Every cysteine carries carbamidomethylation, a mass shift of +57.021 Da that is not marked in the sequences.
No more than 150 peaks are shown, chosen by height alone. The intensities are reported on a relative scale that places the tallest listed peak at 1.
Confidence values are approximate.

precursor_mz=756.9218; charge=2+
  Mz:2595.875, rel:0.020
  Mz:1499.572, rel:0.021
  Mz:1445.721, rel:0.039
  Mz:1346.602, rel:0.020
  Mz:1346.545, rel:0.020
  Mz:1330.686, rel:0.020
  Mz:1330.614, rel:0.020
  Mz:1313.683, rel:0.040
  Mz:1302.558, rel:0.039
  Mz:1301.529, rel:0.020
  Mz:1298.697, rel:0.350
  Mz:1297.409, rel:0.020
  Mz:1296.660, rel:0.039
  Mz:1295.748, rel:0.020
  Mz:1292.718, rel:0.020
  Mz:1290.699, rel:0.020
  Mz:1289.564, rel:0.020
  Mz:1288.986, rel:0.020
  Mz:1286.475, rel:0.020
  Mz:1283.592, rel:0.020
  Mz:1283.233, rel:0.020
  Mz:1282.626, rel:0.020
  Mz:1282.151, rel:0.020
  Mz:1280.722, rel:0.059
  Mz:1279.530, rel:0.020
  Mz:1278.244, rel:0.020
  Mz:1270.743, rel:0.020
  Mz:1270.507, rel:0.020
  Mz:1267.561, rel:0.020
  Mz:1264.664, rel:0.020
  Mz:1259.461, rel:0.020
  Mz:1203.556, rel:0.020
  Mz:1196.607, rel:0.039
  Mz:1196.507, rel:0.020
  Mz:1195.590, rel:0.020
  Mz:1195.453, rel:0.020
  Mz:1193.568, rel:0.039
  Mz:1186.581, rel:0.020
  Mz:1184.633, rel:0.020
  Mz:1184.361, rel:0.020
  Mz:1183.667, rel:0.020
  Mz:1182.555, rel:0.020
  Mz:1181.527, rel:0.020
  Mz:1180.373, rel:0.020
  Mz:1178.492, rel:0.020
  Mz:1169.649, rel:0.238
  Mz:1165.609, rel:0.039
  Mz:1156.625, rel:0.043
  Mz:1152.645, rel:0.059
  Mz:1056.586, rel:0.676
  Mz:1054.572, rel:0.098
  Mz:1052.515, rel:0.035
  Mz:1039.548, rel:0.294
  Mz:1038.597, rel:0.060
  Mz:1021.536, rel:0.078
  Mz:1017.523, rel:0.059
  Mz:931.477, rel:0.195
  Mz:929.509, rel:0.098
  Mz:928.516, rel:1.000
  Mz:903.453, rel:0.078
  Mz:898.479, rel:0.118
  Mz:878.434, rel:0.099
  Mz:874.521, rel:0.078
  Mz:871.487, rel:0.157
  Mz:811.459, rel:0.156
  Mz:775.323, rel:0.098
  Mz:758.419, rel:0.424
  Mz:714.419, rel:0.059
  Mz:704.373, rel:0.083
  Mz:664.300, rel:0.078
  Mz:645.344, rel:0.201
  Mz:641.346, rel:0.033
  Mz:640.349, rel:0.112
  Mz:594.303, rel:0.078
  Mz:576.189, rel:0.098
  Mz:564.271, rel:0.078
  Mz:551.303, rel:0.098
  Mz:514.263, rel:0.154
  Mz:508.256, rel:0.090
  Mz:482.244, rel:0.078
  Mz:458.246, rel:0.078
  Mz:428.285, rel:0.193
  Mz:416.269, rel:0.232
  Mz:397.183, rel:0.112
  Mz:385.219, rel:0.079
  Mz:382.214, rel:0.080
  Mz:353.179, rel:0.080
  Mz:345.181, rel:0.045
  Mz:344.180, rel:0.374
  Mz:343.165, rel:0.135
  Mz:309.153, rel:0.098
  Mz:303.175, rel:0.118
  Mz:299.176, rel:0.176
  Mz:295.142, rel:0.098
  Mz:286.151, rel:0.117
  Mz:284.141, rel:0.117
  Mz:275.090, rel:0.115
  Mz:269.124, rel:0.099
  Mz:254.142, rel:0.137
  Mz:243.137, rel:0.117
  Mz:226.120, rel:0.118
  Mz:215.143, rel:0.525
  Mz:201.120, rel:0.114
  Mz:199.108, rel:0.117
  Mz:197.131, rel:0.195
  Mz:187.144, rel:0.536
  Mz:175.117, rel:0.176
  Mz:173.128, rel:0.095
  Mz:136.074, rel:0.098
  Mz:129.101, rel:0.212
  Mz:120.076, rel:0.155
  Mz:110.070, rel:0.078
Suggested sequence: TLELQGLLNDLQR
Match confidence: 0.99
PTMs: none; Chemical formula: C65H113N19O22; Monoisotopic mass: 1511.8308 Da; Organism: Oryctolagus cuniculus; Residues the ladder does not order: T1-L2, N9-D10
Assigned peaks: y1 (175.117); y2 (303.175); y3 (416.269); y5 (645.344); y7 (871.487); y8 (928.516); y9 (1056.586); y10 (1169.649); y11 (1298.697); b2 (215.143); b3 (344.180); y2-NH3 (286.151); y4-NH3 (514.263); y9-NH3 (1039.548); y10-NH3 (1152.645); b2-H2O (197.131); a2 (187.144); b3 isotope (345.181)

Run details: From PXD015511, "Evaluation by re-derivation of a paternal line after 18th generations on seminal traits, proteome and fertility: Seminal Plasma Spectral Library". Sample from Oryctolagus cuniculus. Cleaved with trypsin. Spectra from TripleTOF 5600.